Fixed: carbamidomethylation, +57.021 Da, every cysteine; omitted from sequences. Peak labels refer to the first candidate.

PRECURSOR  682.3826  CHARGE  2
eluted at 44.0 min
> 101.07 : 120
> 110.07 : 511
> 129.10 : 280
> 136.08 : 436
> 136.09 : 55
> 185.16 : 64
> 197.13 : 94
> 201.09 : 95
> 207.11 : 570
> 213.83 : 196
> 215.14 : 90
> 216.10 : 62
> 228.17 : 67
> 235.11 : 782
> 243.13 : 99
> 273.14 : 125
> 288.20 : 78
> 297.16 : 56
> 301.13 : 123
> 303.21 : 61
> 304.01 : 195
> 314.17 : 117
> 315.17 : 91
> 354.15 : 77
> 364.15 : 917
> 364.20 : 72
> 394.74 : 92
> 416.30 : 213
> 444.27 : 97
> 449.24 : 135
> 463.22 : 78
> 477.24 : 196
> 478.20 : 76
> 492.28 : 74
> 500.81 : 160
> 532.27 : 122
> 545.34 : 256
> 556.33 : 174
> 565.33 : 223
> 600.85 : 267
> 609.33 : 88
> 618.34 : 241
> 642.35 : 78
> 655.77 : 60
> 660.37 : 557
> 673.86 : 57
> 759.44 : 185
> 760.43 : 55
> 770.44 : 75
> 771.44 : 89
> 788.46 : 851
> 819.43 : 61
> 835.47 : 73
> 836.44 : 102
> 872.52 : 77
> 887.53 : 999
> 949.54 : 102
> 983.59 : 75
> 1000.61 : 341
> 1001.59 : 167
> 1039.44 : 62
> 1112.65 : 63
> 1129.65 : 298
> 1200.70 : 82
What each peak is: 303.21 y2 +RK, 416.30 y3 +I, 545.34 y4 +E, 660.37 y5 +D, 788.46 y6 +K, 394.74 y6^2+, 887.53 y7 +V, 444.27 y7^2+, 1000.61 y8 +I, 500.81 y8^2+, 1129.65 y9 +E, 565.33 y9^2+, 1200.70 y10 +A, 600.85 y10^2+, 235.11 b2 +YA, 364.15 b3 +E, 477.24 b4 +I, 819.43 b7 +VKD, 609.33 b10^2+ +EIR, 129.10 y1-18, 642.35 y5-18, 770.44 y6-18, 771.44 y6-17, 983.59 y8-17, 556.33 y9-18^2+, 207.11 a2, 449.24 a4, 673.86 prec-17^2+, 201.09 int. AE, 215.14 int. EI-28, 228.17 int. VK, 243.13 int. EI, 314.17 int. AEI, 136.08 imm. Y
First choice: YAEIVKDEIRK
P(correct): 99%
Modified residues: none | Elemental formula: C61H102N16O19 | Theoretical neutral mass: 1362.7507 Da | Share of listed intensity explained: 72% | Cleavages seen: 10 of 10 | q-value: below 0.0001 | Organism: Helicobacter cinaedi | Neutral mass: 1362.751 Da | Order not shown by the fragments: none

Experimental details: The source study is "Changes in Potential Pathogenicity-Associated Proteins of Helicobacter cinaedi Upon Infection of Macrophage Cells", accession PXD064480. The sample is from Helicobacter cinaedi CCUG 18818 = ATCC BAA-847. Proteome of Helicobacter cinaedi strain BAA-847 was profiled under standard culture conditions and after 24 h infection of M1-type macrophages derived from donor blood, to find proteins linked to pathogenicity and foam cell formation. Sample conditions: strain: ATCC BAA-847. The protein sample was treated with trypsin for digestion. MS/MS acquired on Q Exactive HF.